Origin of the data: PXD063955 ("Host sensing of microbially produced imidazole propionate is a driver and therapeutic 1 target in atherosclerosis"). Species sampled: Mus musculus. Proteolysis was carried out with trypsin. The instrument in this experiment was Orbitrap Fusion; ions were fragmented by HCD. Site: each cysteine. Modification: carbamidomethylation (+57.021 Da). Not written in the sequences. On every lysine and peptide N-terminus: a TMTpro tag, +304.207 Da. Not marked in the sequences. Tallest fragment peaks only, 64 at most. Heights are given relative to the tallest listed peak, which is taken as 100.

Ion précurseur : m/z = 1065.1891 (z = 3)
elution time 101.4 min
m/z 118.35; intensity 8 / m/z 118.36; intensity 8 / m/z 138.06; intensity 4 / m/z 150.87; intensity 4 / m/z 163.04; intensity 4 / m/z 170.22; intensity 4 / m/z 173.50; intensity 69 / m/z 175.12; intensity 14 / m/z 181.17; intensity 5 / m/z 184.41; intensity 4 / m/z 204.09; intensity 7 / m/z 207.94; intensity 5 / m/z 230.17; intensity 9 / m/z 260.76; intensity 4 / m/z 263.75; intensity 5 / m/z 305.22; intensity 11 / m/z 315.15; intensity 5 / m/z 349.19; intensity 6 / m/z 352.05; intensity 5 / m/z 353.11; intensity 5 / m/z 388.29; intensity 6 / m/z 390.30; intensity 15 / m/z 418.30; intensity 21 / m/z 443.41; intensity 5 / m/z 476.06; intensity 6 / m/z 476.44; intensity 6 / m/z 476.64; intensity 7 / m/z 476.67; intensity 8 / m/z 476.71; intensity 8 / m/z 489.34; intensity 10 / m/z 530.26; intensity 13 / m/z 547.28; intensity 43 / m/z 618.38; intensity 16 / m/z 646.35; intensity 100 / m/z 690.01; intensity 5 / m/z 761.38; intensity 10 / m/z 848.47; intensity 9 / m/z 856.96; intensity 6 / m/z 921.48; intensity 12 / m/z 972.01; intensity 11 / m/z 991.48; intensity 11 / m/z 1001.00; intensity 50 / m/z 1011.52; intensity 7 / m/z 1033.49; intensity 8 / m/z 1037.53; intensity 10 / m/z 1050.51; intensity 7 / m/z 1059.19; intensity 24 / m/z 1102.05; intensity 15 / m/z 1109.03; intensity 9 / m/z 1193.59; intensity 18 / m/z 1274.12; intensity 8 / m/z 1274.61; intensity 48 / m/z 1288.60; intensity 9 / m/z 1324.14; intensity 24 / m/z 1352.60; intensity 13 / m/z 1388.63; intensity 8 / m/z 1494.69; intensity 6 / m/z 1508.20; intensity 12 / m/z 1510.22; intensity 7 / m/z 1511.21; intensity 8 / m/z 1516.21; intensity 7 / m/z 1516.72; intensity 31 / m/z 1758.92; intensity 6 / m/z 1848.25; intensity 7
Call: LAETEETDKSETMETEDVPTSSR
Match confidence: 0.99
Elemental formula: C119[13C]14H219N29[15N]4O54S
Theoretical neutral mass: 3192.5477 Da
Error: -0.7 ppm
Share of listed intensity explained: 63%
Cleavages seen: 16 of 22
Protein's organism: Mus musculus
Ions assigned: 175.12 -> y1 +R; 349.19 -> y3 +SS; 547.28 -> y5 +PT; 646.35 -> y6 +V; 761.38 -> y7 +D; 991.48 -> y9 +TE; 1352.60 -> y12 +TME; 1001.00 -> y15++ +KSE; 1109.03 -> y17++ +TD; 1288.60 -> y20++ +TEE; 1388.63 -> y22++ +AE; 418.30 -> b1 +L; 489.34 -> b2 +A; 618.38 -> b3 +E; 848.47 -> b5 +TE; 1193.59 -> b8 +ETD; 856.96 -> b10++ +KS; 921.48 -> b11++ +E; 972.01 -> b12++ +T; 1037.53 -> b13++ +M; 1102.05 -> b14++ +E; 1274.61 -> b17++ +TED; 1324.14 -> b18++ +V; 1510.22 -> b22++; 530.26 -> y5-NH3; 390.30 -> a1; 1059.19 -> prec-H2O+++; 305.22 -> whole tag